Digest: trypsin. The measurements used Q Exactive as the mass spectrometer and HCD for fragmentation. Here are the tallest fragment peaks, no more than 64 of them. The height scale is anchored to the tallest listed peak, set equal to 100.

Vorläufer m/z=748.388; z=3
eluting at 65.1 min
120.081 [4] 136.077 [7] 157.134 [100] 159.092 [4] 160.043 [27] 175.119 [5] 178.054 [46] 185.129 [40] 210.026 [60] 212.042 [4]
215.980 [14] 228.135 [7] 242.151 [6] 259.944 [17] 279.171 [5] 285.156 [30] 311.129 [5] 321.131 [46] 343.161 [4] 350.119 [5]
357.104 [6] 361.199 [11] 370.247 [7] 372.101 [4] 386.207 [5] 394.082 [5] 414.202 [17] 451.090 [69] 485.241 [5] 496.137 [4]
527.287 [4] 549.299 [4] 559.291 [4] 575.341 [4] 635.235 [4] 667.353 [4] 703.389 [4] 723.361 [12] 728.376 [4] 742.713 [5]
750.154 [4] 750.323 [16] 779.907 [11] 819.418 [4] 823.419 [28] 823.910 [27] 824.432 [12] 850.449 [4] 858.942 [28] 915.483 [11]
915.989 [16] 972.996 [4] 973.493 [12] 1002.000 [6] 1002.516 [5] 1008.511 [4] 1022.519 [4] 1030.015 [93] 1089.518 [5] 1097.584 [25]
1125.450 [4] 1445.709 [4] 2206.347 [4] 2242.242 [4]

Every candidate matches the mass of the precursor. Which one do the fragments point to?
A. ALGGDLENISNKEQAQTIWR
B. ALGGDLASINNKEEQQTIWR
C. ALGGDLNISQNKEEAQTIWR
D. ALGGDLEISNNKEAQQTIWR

B, which is ALGGDLASINNKEEQQTIWR. The number of matched b and y ions is 12 for A, 15 for B, 12 for C and 12 for D.

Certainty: 99%
Fragment matches:
a2: 157.134
W immonium: 159.092
y1: 175.119
b2: 185.129
int. IN: 228.135
b3: 242.151
int. LGGD: 343.161
y2: 361.199
a5: 386.207
b5: 414.202
b6: 527.287
y5: 703.389
y11++: 723.361
precursor-NH3+++: 742.713
y12++: 779.907
y13++: 823.419
y14++: 858.942
y15++: 915.483
y15++ isotope: 915.989
y16++: 972.996
b11-H2O: 1008.511
y18++: 1030.015
y11: 1445.709